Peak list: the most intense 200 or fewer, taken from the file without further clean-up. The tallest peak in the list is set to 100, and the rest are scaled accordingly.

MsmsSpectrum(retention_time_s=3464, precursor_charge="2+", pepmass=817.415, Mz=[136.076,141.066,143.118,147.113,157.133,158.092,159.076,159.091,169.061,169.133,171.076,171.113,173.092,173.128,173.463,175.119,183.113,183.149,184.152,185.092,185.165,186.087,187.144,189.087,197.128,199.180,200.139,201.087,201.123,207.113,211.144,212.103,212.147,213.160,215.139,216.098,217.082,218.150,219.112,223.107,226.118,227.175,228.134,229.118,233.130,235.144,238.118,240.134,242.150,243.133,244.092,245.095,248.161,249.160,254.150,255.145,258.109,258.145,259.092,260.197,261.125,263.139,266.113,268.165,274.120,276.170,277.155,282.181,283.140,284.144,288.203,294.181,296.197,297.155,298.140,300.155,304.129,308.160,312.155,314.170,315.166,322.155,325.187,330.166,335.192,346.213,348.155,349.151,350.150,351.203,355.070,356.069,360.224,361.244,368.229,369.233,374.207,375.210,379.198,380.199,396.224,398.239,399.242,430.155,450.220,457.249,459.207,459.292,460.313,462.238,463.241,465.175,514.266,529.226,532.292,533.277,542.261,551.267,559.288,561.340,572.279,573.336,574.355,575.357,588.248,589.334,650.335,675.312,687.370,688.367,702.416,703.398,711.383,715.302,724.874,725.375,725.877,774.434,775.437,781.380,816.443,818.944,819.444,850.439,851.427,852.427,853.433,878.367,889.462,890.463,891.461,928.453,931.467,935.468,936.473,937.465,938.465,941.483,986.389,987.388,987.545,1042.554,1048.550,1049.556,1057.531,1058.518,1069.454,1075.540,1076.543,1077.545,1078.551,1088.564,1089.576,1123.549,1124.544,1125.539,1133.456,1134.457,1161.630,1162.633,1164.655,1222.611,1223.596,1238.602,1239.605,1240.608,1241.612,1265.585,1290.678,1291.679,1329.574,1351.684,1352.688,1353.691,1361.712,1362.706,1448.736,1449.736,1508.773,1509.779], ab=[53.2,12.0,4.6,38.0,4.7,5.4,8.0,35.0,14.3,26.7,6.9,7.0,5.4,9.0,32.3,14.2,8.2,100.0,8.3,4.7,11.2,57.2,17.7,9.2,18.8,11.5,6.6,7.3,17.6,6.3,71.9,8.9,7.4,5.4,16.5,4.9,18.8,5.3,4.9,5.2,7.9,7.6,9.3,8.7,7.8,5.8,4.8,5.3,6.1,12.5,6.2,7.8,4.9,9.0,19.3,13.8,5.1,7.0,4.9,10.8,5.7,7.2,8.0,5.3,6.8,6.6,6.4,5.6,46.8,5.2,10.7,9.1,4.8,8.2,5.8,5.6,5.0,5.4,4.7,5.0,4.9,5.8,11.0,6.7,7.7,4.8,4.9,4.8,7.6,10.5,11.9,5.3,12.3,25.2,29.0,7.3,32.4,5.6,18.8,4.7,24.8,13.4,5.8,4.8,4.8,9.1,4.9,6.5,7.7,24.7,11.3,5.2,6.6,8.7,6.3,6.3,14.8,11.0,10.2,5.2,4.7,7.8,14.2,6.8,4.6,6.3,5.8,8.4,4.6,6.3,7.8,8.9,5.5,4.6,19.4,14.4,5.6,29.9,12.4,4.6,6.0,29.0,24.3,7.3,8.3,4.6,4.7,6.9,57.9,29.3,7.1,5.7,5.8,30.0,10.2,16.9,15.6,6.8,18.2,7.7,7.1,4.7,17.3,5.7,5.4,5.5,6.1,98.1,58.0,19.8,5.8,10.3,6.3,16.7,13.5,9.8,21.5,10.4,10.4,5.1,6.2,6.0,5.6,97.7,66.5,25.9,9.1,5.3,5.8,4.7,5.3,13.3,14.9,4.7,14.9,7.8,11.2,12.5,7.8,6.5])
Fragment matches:
147.113	y1 +K
260.197	y2 +I
361.244	y3 +T
460.313	y4 +V
574.355	y5 +N
703.398	y6 +E
774.434	y7 +A
889.462	y8 +D
1075.540	y9 +W
1238.602	y10 +Y
1351.684	y11 +L
1448.736	y12 +P
724.874	y12²⁺
186.087	b2 +AN
283.140	b3 +P
396.224	b4 +L
559.288	b5 +Y
1057.531	y9-H2O
1058.518	y9-NH3
169.061	b2-NH3
266.113	b3-NH3
379.198	b4-NH3
542.261	b5-NH3
158.092	a2
255.145	a3
368.229	a4
173.092	int(AE-CO)
173.128	int(VT-CO)
183.113	int(VT-H2O)
183.149	int(PL-CO)
187.144	int(TI-CO)
197.128	int(TI-H2O)
201.087	int(AE)
201.123	int(VT)
211.144	int(PL)
212.103	int(NP)
215.139	int(TI)
216.098	int(EN-CO)
244.092	int(EN)
249.160	int(LY-CO)
277.155	int(LY)
297.155	int(NVT-H2O)
315.166	int(NVT)
322.155	int(YW-CO)
325.187	int(NPL)
350.150	int(YW)
374.207	int(PLY)
430.155	int(DAEN)
465.175	int(YWD)
675.312	int(PLYWD)
136.076	imm(Y)
159.091	imm(W)
184.152	int(PL-CO) isotope
212.147	int(PL) isotope
284.144	b3 isotope
369.233	a4 isotope
375.210	int(PLY) isotope
380.199	b4-NH3 isotope
575.357	y5 isotope
725.375	y12²⁺ isotope
725.877	y12²⁺ 2nd isotope
775.437	y7 isotope
890.463	y8 isotope
891.461	y8 2nd isotope
1076.543	y9 isotope
1077.545	y9 2nd isotope
1078.551	y9 3rd isotope
1239.605	y10 isotope
1240.608	y10 2nd isotope
1241.612	y10 3rd isotope
1352.688	y11 isotope
1353.691	y11 2nd isotope
1449.736	y12 isotope
Putative IDs:
- ANPLYWDAENVTIK - confident, 99%
PTMs: none; Formula: C75H112N18O23; Theoretical neutral mass: 1632.8148 Da; Explained intensity: 58%; Bond coverage: 12 of 13; Observed mass: 1632.815 Da; Residues the ladder does not order: A1-N2

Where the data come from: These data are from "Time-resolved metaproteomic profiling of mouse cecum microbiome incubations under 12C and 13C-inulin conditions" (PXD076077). The proteins were cleaved with trypsin. Note that the data were acquired on Orbitrap Fusion with HCD fragmentation.